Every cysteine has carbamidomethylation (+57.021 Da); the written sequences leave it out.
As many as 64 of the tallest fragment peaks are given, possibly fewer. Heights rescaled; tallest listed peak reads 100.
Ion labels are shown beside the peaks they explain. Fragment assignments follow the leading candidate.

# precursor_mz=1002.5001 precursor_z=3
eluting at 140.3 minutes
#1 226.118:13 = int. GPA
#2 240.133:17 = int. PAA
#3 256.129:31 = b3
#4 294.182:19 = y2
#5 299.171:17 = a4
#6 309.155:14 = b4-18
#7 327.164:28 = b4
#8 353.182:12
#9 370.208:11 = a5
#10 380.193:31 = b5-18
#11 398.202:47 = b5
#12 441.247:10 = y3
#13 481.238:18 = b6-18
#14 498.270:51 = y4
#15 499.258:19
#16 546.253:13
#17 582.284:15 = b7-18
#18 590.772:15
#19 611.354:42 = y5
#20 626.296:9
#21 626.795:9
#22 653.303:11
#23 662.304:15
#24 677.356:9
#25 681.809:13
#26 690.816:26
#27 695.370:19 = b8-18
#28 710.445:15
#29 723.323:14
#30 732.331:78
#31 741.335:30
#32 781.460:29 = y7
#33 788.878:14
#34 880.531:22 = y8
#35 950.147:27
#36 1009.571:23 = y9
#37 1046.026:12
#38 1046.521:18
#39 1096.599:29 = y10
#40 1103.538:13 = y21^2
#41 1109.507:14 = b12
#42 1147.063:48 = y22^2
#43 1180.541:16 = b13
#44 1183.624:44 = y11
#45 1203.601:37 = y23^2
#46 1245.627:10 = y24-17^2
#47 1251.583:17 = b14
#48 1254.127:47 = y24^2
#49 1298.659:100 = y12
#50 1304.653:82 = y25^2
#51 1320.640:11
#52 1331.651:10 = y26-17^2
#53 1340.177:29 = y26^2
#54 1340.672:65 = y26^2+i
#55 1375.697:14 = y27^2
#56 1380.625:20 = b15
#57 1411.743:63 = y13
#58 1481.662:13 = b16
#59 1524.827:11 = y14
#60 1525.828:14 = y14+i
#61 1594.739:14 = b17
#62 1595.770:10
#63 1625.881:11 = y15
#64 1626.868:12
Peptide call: TGPAATTLSDTAAAETLIDSSEVAVIGFFK with a sodium ion in place of a proton (+21.982 Da); the site is not settled
ID confidence: probable, 90%

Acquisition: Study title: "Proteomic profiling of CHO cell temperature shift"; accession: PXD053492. The analysed material came from Cricetulus griseus. Conditions of this sample: strain: CHO-K1 (monoclonal antibody producing); material: cells; medium: SFM-II; treatment: temperature shift to 31 °C. Protein digestion was performed with trypsin. Instrument: Orbitrap Eclipse, HCD.